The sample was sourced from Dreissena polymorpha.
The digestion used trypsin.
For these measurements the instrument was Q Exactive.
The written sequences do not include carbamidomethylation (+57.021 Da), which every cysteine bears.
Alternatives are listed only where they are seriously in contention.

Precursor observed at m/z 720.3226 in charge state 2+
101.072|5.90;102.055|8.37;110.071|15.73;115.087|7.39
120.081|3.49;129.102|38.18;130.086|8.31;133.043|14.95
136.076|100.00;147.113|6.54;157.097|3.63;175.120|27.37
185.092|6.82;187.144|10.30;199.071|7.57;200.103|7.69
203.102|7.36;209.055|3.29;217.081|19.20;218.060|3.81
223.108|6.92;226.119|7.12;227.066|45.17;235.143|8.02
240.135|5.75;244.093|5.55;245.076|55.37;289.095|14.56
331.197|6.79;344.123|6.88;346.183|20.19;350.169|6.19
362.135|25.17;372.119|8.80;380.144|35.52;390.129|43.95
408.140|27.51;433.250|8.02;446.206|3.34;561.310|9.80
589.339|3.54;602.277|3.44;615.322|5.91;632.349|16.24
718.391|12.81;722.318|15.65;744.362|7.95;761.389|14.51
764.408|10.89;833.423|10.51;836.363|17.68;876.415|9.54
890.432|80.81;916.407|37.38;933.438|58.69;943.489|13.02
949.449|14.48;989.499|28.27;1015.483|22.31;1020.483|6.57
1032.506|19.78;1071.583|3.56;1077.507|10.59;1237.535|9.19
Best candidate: TTCGALNGGFDGNR
Match confidence: probable
Alternative assignments: -
Mods: only the fixed ones
Monoisotopic mass: 1438.6259 Da
Peptide ends: one end was not made by the enzyme
Fragment annotation: y1 at 175.120; y3 at 346.183; y8 at 836.363; y7 at 722.318; immonium C(cam) at 133.043; y9 at 949.449; y11 at 1077.507; y12 at 1237.535; b2 at 203.102; b2-H2O at 185.092; y10 at 1020.483; immonium F at 120.081